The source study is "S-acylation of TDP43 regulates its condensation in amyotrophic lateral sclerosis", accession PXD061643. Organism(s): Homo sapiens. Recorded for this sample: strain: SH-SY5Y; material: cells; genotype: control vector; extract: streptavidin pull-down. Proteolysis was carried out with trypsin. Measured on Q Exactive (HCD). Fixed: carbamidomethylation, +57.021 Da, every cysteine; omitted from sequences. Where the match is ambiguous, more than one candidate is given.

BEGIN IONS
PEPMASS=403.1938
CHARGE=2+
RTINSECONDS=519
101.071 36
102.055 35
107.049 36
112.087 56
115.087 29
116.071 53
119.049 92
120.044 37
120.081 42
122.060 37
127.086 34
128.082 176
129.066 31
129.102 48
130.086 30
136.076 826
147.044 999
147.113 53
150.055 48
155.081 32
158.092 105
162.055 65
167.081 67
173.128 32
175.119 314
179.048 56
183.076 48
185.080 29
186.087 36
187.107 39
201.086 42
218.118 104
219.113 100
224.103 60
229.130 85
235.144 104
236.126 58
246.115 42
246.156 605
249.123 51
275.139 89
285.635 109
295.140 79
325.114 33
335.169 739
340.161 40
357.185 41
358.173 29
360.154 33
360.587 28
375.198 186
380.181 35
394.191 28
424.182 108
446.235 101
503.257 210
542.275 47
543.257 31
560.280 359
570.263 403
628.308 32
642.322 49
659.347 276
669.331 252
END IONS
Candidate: TSNQEAR, probable, 90%
Mods: none | Chemical formula: C30H52N12O14 | Precursor error: +0.6 ppm | Intensity explained: 22% | Organism: Homo sapiens
Annotation: Imm-Q at 101.071, Imm-E at 102.055, Imm-R-NH3 at 112.087, y1-NH3 at 158.092, y1 at 175.119, y2-NH3 at 229.130, y2 at 246.156, a3 at 275.139, y3-H2O at 357.185, y3-NH3 at 358.173, y3 at 375.198, p-H2O(2+) at 394.191, y4 at 503.257